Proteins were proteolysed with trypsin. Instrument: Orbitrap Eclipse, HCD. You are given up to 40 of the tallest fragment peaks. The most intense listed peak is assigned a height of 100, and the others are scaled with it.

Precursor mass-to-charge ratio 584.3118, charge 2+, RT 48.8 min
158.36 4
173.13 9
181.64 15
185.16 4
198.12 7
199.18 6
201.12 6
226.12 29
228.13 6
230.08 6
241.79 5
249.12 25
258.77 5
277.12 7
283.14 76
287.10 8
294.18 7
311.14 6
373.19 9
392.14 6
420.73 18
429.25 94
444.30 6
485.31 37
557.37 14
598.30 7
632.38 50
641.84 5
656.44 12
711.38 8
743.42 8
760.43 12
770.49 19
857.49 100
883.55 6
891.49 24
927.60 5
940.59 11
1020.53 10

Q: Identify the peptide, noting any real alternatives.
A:
1) YFPQFPQLK 99%

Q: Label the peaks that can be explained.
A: 485.31 is y4, 632.38 is y5, 760.43 is y6, 857.49 is y7, 429.25 is y7++, 311.14 is b2, 743.42 is y6-NH3, 420.73 is y7-NH3++, 283.14 is a2, 198.12 is internal PQ-CO, 226.12 is internal PQ, 373.19 is internal FPQ, 711.38 is internal PQFPQL

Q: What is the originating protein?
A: HMG2-induced ER-remodeling protein 1 (HER1, Q12276), residues 770 to 778.

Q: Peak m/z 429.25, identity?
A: The annotation at m/z 429.25 is y7++, which stands for the last 7 residues (PQFPQLK), charge 2+.